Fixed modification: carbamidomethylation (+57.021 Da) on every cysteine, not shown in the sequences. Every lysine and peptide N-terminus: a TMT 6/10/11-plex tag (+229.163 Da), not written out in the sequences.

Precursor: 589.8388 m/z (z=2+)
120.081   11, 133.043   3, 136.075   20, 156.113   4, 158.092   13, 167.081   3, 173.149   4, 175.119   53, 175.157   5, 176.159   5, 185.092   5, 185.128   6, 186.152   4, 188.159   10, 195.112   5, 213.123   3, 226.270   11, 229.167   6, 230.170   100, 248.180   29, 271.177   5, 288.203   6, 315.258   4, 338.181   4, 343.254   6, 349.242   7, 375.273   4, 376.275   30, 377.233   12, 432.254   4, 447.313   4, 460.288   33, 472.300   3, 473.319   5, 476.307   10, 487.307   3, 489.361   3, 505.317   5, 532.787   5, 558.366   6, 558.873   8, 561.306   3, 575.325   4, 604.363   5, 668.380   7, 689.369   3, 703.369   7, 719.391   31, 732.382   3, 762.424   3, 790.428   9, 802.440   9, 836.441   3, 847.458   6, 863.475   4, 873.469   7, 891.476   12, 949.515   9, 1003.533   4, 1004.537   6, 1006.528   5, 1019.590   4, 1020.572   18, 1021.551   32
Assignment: FVQDATIR
ID confidence: 0.99
Lower-ranked matches: nothing close
Modified residues: only the fixed ones
Elemental formula: C50[13C]4H88N13[15N]O15
Calculated mass: 1177.6658 Da
Share of listed intensity explained: 49%
Bonds covered: 7 of 7
Protein match: Sodium channel and clathrin linker 1 (SCLT1, Q96NL6)
Precursor neutral mass: 1177.663 Da
Explained peaks:
120.081   11 [immonium F], 133.043   3 [?], 136.075   20 [?], 156.113   4 [?], 158.092   13 [y1-NH3], 167.081   3 [?], 173.149   4 [?], 175.119   53 [y1], 175.157   5 [?], 176.159   5 [?], 185.092   5 [?], 185.128   6 [?], 186.152   4 [?], 188.159   10 [?], 195.112   5 [?], 213.123   3 [?], 226.270   11 [?], 229.167   6 [?], 230.170   100 [whole tag], 248.180   29 [?], 271.177   5 [y2-NH3], 288.203   6 [y2], 315.258   4 [?], 338.181   4 [?], 343.254   6 [?], 349.242   7 [a1], 375.273   4 [?], 376.275   30 [?], 377.233   12 [?], 432.254   4 [?], 447.313   4 [?], 460.288   33 [y4], 472.300   3 [?], 473.319   5 [?], 476.307   10 [b2], 487.307   3 [?], 489.361   3 [?], 505.317   5 [?], 532.787   5 [?], 558.366   6 [?], 558.873   8 [?], 561.306   3 [?], 575.325   4 [?], 604.363   5 [b3], 668.380   7 [?], 689.369   3 [?], 703.369   7 [y6], 719.391   31 [b4], 732.382   3 [?], 762.424   3 [?], 790.428   9 [b5], 802.440   9 [y7], 836.441   3 [?], 847.458   6 [?], 863.475   4 [a6], 873.469   7 [b6-H2O], 891.476   12 [b6], 949.515   9 [?], 1003.533   4 [?], 1004.537   6 [?], 1006.528   5 [?], 1019.590   4 [?], 1020.572   18 [?], 1021.551   32 [?]

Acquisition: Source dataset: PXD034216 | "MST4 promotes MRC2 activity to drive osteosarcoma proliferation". Sample: Homo sapiens. Sample conditions: strain: SaOS-2; material: osteosarcoma cells; tmt mix: MST4 overexpression and empty vector control, three replicates each. The protein sample was treated with trypsin for digestion. Precursors were fragmented using HCD; instrument: Orbitrap Fusion.